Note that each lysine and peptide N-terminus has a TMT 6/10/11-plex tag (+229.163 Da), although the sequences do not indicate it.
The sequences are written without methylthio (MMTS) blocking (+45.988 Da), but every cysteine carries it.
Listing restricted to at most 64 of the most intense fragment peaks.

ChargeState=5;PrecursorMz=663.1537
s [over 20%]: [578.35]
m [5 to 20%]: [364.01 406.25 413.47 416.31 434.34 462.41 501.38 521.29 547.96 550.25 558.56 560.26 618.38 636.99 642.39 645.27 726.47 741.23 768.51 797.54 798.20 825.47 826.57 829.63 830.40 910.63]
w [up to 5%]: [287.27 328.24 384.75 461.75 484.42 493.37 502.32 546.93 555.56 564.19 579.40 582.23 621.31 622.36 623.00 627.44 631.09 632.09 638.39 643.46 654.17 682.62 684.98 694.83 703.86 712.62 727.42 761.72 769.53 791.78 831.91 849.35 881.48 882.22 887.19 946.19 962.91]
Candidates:
1) GLTGPIGPP(ox)GPAGAPGDKGESGPSGPAGPTGAR	30%
Measured neutral mass: 3310.732 Da
Peak labels: b7 = 825.47, b4 or y6 = 558.56, b6 = 768.51, y19+++ = 642.39, y5 or b3 = 501.38, b7 isotope = 826.57, y8 = 726.47, b6 isotope = 769.53, y8 isotope = 727.42, b1 = 287.27

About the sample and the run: Sample: Homo sapiens. Cleaved with trypsin. Setup: Orbitrap Fusion Lumos, CID. Low-resolution MS/MS; allow 0.5 m/z on fragment masses.